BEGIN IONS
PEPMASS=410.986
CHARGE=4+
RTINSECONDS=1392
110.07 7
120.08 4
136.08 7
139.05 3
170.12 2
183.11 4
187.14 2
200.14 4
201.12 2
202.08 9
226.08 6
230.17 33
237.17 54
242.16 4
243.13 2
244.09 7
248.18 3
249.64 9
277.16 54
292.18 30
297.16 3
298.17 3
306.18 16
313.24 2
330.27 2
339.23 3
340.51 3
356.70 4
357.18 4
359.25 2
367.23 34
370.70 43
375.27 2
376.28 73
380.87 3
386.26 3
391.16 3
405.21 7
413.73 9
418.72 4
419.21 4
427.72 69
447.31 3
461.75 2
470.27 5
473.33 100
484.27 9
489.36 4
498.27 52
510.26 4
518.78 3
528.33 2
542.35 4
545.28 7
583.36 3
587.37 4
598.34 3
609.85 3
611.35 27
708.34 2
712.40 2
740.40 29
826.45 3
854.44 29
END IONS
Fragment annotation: 376.28 -> y1 +K(tmt), 473.33 -> y2 +P, 237.17 -> y2++, 587.37 -> y3 +N, 367.23 -> b1 +(tmt)-H, 498.27 -> b2 +M, 249.64 -> b2++, 611.35 -> b3 +I, 306.18 -> b3++, 740.40 -> b4 +E, 370.70 -> b4++, 854.44 -> b5 +N, 427.72 -> b5++, 484.27 -> b6++ +L, 359.25 -> y1-NH3, 418.72 -> b5-H2O++, 419.21 -> b5-NH3++, 518.78 -> b7-H2O++, 339.23 -> a1, 470.27 -> a2, 583.36 -> a3, 712.40 -> a4, 826.45 -> a5, 183.11 -> int LS-H2O, 201.12 -> int LS, 226.08 -> int EN-H2O, 243.13 -> int IE, 244.09 -> int EN, 357.18 -> int IEN, 110.07 -> Imm-H, 230.17 -> whole tag
Proposed peptides:
1) (tmt)-HMIENLSNPK(tmt): 0.99
Modified residues: a TMT 6/10/11-plex tag on the N-terminus and a TMT 6/10/11-plex tag on K10
Monoisotopic mass: 1639.9122 Da
Matched intensity: 76%
Bond coverage: 9 of 9
Neutral mass: 1639.915 Da
Cleavage: one end was not made by the enzyme
Residues whose order the peaks leave open: none

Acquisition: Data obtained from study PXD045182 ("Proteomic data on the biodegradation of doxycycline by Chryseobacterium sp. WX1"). Source organism: Chryseobacterium sp. P567. The enzyme used for digestion was trypsin. Acquisition: HCD on Orbitrap Exploris 480.